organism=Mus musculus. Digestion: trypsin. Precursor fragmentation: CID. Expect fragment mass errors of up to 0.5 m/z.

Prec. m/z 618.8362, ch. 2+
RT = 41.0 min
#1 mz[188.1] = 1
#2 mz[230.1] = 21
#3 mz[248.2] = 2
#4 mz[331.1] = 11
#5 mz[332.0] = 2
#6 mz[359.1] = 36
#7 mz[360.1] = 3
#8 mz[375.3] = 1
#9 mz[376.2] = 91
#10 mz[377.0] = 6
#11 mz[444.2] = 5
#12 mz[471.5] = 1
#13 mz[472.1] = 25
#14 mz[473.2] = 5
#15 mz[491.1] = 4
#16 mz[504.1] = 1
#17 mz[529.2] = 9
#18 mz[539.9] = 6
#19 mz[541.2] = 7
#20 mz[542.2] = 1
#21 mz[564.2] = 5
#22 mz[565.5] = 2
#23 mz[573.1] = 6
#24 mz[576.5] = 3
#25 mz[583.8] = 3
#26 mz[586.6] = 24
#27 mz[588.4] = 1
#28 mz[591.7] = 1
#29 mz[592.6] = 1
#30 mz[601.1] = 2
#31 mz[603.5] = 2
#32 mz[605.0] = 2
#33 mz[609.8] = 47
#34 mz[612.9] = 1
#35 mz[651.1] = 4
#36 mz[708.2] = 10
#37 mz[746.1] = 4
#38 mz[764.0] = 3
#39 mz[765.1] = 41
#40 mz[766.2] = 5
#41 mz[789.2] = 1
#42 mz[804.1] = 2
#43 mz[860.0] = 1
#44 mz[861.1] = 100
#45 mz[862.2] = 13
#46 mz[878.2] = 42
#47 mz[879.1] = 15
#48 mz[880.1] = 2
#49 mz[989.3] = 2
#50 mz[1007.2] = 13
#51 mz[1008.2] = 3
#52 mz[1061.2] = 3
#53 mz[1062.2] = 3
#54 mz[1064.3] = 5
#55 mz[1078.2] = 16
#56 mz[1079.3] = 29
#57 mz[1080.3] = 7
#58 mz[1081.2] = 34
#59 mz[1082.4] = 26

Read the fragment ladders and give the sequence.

Precursor neutral mass is 1235.658 Da (m/z 618.8362, charge state 2+).

y series, C-terminal end first, starting from the mass of water plus a proton (19.018):
y1 376.2: +357.2 = K(+229.16)
y2 491.1: +114.9 = D
y3 651.1: +160.0 = C(+57.02)
y4 708.2: +57.1 = G
y5 765.1: +56.9 = G
y6 878.2: +113.1 = L/I
Whole peptide (MH+) minus the last y ion: 358.5 = E with the terminal +229.16

The b series is read from the N-terminus and starts from a proton (1.007):
b1 359.1: +358.1 = E with the terminal +229.16
b2 472.1: +113.0 = L/I
b3 529.2: +57.1 = G
b5 746.1: +216.9 = perhaps C(+57.02) + G (order unknown)
b6 861.1: +115.0 = D
The gap from the last b ion to the whole peptide (MH+, less water) is 357.6, which corresponds to K(+229.16)

Record: peptide [TMT6plex]-ELGGC[Carbamidomethyl]DK[TMT6plex], matched; mass 1235.659 Da, calculated. Telling L from I takes more than these masses.

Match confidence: 0.99
Peak assignments: y1 +K[TMT6plex] = 376.2, y2 +D = 491.1, y3 +C[Carbamidomethyl] = 651.1, y4 +G = 708.2, y5 +G = 765.1, y6 +L = 878.2, b1 +[TMT6plex]-E = 359.1, b2 +L = 472.1, b3 +G = 529.2, b5 +GC[Carbamidomethyl] = 746.1, b6 +D = 861.1, a1 = 331.1, a2 = 444.2, precursor-H2O++ = 609.8, b1 13C = 360.1, y1 13C = 377.0, y5 13C = 766.2, b6 13C = 862.2, y6 13C = 879.1